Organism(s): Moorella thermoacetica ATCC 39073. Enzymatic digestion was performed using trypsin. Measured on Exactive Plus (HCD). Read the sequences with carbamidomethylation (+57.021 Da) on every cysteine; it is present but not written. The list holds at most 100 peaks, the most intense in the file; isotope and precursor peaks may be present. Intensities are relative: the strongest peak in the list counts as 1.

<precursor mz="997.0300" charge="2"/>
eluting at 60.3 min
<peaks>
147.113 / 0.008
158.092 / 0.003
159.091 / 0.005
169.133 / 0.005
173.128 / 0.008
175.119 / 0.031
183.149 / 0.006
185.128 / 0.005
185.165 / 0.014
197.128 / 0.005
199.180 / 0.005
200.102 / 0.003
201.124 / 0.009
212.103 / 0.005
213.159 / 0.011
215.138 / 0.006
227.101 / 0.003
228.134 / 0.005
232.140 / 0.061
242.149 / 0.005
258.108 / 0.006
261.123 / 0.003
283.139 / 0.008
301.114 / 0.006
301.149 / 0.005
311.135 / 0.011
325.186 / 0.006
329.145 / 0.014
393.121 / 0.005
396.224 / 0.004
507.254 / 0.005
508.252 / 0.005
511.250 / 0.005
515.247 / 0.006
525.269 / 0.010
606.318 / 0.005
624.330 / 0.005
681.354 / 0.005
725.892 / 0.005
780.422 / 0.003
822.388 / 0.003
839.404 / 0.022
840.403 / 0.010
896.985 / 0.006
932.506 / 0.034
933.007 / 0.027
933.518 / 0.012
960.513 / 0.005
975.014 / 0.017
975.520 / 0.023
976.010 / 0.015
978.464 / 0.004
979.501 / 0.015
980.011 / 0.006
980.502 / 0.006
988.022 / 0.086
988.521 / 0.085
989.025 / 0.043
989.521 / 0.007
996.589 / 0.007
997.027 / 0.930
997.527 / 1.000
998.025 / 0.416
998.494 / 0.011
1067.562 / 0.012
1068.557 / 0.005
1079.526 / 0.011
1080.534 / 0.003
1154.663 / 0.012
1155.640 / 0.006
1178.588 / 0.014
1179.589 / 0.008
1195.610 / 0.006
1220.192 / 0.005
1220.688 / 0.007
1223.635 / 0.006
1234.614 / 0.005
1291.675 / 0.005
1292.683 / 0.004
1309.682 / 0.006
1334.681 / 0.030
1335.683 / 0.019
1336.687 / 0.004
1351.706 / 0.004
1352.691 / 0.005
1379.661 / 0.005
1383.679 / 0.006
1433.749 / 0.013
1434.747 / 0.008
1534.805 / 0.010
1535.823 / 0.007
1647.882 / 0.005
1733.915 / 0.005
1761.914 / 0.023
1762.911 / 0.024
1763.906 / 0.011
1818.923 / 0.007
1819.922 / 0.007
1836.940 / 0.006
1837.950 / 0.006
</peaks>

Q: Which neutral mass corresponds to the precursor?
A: 1992.045 Da, found by subtracting 1.00728 from the m/z and multiplying the difference by 2.

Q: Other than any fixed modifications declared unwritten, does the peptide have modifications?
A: No, nothing to report.

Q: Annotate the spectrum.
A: y1 +R (175.12) | y2 +G (232.14) | y4 +FE (508.25) | y7 +PFS (839.40) | y10 +VTR (1195.61) | y12 +GV (1351.71) | y13++ +V (725.89) | y17++ (896.99) | y18++ +A (932.51) | b3 +EAG (258.11) | b4 +A (329.15) | b17 (1761.91) | b18 +G (1818.92) | y1-NH3 (158.09) | y9-NH3 (1079.53) | y10-NH3 (1178.59) | y12-NH3 (1334.68) | y13-NH3 (1433.75) | y14-NH3 (1534.81) | y15-NH3 (1647.88) | b4-H2O (311.14) | b6-H2O (525.27) | b7-H2O (624.33) | b8-H2O (681.35) | b9-H2O (780.42) | a4 (301.15) | a17 (1733.92) | prec-H2O++ (988.02) | prec++ (997.03) | int TV-CO (173.13) | int AL (185.13) | int LT-H2O (197.13) | int AGA (200.10) | int TV (201.12) | int LT (215.14) | int GAL (242.15) | y7 iso1 (840.40) | y18++ iso1 (933.01) | prec-H2O++ iso1 (988.52) | prec-H2O++ iso2 (989.03) | prec-H2O++ iso3 (989.52) | prec++ iso1 (997.53) | prec++ iso2 (998.03) | y9-NH3 iso1 (1080.53) | y10-NH3 iso1 (1179.59) | y12-NH3 iso1 (1335.68) | y12-NH3 iso2 (1336.69) | y13-NH3 iso1 (1434.75) | b17 iso1 (1762.91) | b17 iso2 (1763.91) | b18 iso1 (1819.92)

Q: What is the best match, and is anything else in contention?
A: EAGALTVGVVTRPFSFEGR
Certainty: 0.99
Not ruled out: none

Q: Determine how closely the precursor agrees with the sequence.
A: Error in ppm: +1.3 (calculated m/z 997.0287).

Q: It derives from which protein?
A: Cell division protein FtsZ (ftsZ, Q2RK72), residues 124 to 142; it is shared, with other genes numbering 1.